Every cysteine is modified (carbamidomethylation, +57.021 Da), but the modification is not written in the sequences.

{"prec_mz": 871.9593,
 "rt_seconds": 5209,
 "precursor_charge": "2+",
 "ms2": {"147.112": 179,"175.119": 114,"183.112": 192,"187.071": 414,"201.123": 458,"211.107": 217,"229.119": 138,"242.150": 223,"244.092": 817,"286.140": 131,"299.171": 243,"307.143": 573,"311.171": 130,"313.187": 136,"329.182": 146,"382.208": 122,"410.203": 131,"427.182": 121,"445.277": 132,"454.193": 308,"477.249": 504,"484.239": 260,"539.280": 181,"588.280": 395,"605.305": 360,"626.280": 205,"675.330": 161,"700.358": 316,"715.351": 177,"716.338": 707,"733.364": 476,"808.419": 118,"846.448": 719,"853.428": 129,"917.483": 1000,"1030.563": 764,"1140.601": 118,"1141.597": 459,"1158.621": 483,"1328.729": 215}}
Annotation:
m/z 147.112: y1
m/z 307.143: y2
m/z 477.249: y4
m/z 605.305: y5
m/z 733.364: y6
m/z 846.448: y7
m/z 917.483: y8
m/z 1030.563: y9
m/z 1158.621: y10
m/z 1328.729: y12
m/z 229.119: b2
m/z 286.140: b3
m/z 588.280: y5-NH3
m/z 716.338: y6-NH3
m/z 1141.597: y10-NH3
m/z 211.107: b2-H2O
m/z 454.193: b5-H2O
m/z 808.419: b8-H2O
m/z 201.123: a2
m/z 187.071: int. GE
m/z 242.150: int. IQ
m/z 244.092: int. GEG
m/z 299.171: int. GIQ
m/z 313.187: int. QLA
Peptide: EVGEGIQLAIQQGLCK, very strong
Modifications: only the fixed ones; Mass error: +0.4 ppm; Intensity explained: 79%; Cleavages seen: 12 of 15; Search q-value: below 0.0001; Measured neutral mass: 1741.904 Da; Order not shown by the fragments: E1-V2, G5-I6, G13-L14

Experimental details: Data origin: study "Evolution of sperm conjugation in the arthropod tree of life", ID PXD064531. Sample details: organism: Cuerna striata; material: spermatostyles (pooled from several males); extract: SDS-PAGE gel slice, in-gel tryptic digest; fraction: gel slice 4. Enzyme: trypsin. Acquisition was done on Orbitrap Fusion Lumos.